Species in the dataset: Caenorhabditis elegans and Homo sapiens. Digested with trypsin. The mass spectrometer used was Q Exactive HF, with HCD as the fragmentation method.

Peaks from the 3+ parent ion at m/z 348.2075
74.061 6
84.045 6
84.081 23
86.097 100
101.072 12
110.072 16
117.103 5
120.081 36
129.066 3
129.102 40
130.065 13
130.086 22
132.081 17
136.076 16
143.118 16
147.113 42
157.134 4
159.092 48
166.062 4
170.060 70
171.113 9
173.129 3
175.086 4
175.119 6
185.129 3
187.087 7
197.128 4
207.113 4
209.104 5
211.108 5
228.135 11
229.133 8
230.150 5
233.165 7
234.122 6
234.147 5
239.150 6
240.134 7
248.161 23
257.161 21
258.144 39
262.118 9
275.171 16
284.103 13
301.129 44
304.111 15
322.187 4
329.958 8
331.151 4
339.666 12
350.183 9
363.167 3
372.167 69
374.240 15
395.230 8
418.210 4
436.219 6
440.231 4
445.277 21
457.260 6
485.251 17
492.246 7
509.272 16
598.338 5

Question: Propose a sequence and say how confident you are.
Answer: YHALLAVQK
P(correct): 99%

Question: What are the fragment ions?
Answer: y1 +K = 147.113, y1 2+ = 74.061, y2 +Q = 275.171, y3 +V = 374.240, y4 +A = 445.277, b2 +YH = 301.129, b3 +A = 372.167, b4 +L = 485.251, b5 +L = 598.338, y1-H2O = 129.102, y1-NH3 = 130.086, y2-H2O = 257.161, y2-NH3 = 258.144, b4-H2O 2+ = 234.122, internal AV-CO = 143.118, internal AL-CO = 157.134, internal AV = 171.113, internal AL = 185.129, internal HA = 209.104, internal VQ = 228.135, internal HAL = 322.187, immonium Q-NH3 = 84.045, immonium K-NH3 = 84.081, immonium L/I = 86.097, immonium Q = 101.072, immonium H = 110.072, immonium Y = 136.076

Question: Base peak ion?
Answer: The peak at m/z 86.097 is immonium L/I: the immonium ion of leucine or isoleucine.

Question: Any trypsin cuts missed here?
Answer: Zero.

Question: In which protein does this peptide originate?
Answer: Probable V-type proton ATPase subunit H 2 (vha-15, Q22494, Caenorhabditis elegans), residues 437 to 445.

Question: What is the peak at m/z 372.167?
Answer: Peak m/z 372.167 -> b3: the first 3 residues (YHA), charge 1+.